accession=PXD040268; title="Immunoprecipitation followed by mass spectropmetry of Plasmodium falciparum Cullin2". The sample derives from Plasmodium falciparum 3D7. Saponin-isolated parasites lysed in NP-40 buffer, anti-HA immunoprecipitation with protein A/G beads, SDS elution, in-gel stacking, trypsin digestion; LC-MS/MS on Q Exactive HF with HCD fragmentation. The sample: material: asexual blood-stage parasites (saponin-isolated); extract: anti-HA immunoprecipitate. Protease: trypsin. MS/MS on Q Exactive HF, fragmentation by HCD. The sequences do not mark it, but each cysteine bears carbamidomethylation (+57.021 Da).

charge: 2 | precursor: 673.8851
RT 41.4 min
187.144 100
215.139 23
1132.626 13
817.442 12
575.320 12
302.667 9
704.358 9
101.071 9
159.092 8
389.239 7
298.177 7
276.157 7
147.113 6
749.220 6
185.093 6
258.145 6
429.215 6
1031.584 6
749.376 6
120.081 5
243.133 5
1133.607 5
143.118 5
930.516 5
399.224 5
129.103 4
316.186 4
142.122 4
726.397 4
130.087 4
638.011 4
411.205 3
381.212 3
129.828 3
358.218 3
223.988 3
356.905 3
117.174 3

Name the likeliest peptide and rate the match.
TITTILEWLEK (high)

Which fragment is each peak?
129.103 y1-18
130.087 y1-17
147.113 y1
159.092 imm. W
187.144 a2
215.139 b2
243.133 int(LE)
258.145 y2-18
276.157 y2
298.177 b3-18
316.186 b3
389.239 y3
399.224 b4-18
411.205 int(LEW-18)
429.215 int(LEW)
575.320 y4
704.358 y5
817.442 y6
930.516 y7
1031.584 y8
1132.626 y9

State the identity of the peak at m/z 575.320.
The identity of the m/z 575.320 peak is y4: the last 4 residues (WLEK), charge 1+.